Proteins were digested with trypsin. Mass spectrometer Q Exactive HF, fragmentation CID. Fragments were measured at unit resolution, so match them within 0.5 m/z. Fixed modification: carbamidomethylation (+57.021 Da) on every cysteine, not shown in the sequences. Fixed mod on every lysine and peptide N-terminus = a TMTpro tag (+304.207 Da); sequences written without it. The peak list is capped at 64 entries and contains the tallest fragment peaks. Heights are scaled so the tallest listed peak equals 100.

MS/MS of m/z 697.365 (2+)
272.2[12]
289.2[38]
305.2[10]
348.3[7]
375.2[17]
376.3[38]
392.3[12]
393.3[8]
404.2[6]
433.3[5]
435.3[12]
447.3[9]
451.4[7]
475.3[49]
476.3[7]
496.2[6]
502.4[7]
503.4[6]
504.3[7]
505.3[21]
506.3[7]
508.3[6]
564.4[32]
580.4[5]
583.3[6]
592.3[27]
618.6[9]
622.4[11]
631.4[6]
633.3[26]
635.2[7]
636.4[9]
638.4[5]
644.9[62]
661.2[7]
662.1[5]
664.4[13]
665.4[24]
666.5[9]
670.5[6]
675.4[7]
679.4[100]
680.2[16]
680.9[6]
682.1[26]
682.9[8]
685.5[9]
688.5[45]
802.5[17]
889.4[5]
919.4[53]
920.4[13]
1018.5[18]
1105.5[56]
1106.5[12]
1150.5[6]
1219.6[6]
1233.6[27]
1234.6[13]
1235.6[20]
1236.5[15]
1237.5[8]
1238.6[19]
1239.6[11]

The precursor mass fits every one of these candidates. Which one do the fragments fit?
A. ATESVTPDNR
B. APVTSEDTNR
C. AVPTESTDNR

Answer: C, AVPTESTDNR. Matched b and y ions stand at 6 for A, 7 for B and 12 for C.

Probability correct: 0.99
Peak identities: 272.2 y2-NH3+, 289.2 y2+, 348.3 a1+, 376.3 b1+, 404.2 y3+, 447.3 a2+, 475.3 b2+, 476.3 b2+ M+1, 505.3 y4+, 506.3 y4+ M+1, 592.3 y5+, 688.5 precursor-H2O++, 802.5 b5+, 889.4 b6+, 919.4 y8+, 920.4 y8+ M+1, 1018.5 y9+, 1105.5 b8+, 1106.5 b8+ M+1, 1219.6 b9+